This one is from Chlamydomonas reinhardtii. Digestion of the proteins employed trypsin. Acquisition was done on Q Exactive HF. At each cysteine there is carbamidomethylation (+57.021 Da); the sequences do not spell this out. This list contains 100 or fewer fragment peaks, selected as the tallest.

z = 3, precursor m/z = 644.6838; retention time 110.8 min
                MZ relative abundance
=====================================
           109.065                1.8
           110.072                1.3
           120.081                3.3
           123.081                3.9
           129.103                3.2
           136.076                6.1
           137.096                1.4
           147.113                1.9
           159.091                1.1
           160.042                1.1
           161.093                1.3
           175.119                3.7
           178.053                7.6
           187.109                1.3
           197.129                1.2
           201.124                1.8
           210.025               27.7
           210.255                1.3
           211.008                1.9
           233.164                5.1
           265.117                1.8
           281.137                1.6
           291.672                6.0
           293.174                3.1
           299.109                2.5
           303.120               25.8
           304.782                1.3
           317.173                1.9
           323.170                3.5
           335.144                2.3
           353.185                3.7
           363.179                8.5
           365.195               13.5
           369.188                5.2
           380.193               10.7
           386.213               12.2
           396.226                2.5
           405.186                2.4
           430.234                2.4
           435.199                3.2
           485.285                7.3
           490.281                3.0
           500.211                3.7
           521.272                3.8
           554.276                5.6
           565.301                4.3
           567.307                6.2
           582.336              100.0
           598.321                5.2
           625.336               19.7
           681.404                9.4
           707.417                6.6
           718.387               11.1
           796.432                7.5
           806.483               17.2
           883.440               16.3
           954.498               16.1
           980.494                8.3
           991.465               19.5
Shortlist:
  LFPGPAGPLQASDVPVGPGR (confidence 0.90)
Modifications: none | Theoretical neutral mass: 1931.0265 Da | Precursor mass error: +1.6 ppm | Matched intensity: 43% | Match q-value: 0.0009 | Neutral mass: 1931.030 Da | Order not shown by the fragments: L1-P8, L9-Q10, A11-S12, G17-G19
Ion assignments:
m/z 120.081: imm F
m/z 175.119: y1
m/z 197.129: internal VP
m/z 233.164: a2
m/z 291.672: y6²⁺
m/z 323.170: internal PGPA
m/z 369.188: y4-NH3
m/z 380.193: internal PGPAG
m/z 386.213: y4
m/z 396.226: internal GPLQ
m/z 485.285: y5
m/z 582.336: y6
m/z 598.321: y12²⁺
m/z 681.404: y7
m/z 796.432: y8
m/z 954.498: y10